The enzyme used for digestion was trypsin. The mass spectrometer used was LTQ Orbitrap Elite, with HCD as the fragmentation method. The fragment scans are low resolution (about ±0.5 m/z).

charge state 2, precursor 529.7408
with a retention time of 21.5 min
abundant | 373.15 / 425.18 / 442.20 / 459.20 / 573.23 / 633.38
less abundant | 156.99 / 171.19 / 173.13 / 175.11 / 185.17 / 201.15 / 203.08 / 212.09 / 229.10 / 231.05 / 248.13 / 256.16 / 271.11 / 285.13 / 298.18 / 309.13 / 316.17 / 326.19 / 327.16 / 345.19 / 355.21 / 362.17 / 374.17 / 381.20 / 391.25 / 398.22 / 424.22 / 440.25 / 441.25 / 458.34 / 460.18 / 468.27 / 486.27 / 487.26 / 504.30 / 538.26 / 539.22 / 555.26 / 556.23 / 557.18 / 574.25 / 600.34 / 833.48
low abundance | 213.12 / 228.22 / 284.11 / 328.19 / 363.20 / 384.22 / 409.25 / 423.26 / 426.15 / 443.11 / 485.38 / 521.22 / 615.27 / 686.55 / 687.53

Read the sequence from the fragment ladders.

The precursor has m/z 529.7408 and charge 2+, which gives a neutral mass of 1057.467 Da.

y series, read from the C-terminus, beginning at water plus a proton (19.018):
y2 248.13: +229.11 = a mass that would fit D + N, or K/Q + T
y3 362.17: +114.04 = N
y4 459.20: +97.03 = P
y5 573.23: +114.03 = N
Delta (MH+ - last y): 485.24 = an unread stretch

b ladder, starting at 1.007 for a proton, read from the N-terminus:
b2 203.08: +202.07 = a mass that would fit A + M, or C + V, or D + S, or T + T
b3 316.17: +113.09 = L/I
b4 373.15: +56.98 = G
b5 486.27: +113.12 = L/I
b6 600.34: +114.07 = N

The steps fix [gap 202.07]LGLNPN[gap 229.11], where a mass stands for residues that they leave open. L is written for L/I.

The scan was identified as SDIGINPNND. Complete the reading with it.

The gap of 202.07 is SD, calculated 202.059.
The gap of 229.11 is ND, calculated 229.070.
Its calculated mass is 1057.468 Da, and the precursor gives 1057.467.

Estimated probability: 99%
Identified fragments: 459.20 is y4, 373.15 is b4, 573.23 is y5, 442.20 is y4-NH3, 556.23 is y5-NH3, 355.21 is b4-H2O, 203.08 is b2, 486.27 is b5, 248.13 is y2, 316.17 is b3, 345.19 is a4, 175.11 is a2, 362.17 is y3, 574.25 is y5 iso1, 374.17 is b4 iso1, 555.26 is y5-H2O, 468.27 is b5-H2O, 231.05 is y2-NH3, 298.18 is b3-H2O, 557.18 is y5-NH3 iso1, 460.18 is y4 iso1, 600.34 is b6, 443.11 is y4-NH3 iso1